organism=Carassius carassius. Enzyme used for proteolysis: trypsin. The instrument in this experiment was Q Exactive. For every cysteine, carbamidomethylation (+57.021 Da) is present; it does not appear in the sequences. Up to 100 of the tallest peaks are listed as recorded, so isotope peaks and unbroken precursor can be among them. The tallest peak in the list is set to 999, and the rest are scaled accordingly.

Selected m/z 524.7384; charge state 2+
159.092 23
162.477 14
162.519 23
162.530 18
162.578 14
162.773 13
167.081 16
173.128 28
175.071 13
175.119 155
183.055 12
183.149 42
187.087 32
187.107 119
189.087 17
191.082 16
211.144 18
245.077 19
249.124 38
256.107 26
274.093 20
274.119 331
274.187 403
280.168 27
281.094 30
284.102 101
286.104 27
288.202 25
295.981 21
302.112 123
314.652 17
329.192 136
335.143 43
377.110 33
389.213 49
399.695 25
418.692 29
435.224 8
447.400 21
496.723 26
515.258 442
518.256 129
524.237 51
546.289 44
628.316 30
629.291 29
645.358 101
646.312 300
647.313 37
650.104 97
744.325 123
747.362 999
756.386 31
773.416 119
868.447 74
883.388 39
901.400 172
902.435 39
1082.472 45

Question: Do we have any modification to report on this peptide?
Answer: No modification to report.

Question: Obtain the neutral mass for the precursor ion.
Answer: Multiplying (m/z − 1.00728) by 2 gives a neutral mass of 1047.462 Da.

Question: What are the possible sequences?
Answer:
1. DWTQEDVR - 99%

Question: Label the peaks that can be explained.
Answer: 175.12 = y1, 274.19 = y2, 389.21 = y3, 518.26 = y4, 646.31 = y5, 747.36 = y6, 302.11 = b2, 629.29 = y5-17, 314.65 = y5-18^2, 284.10 = b2-18, 274.12 = a2, 245.08 = ED internal, 159.09 = Imm-W, 647.31 = y5+i

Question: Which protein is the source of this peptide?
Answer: Succinate--CoA ligase [ADP-forming] subunit beta, mitochondrial (LOC113092548, A0A6P6NYX0, Carassius auratus), residues 296 to 303.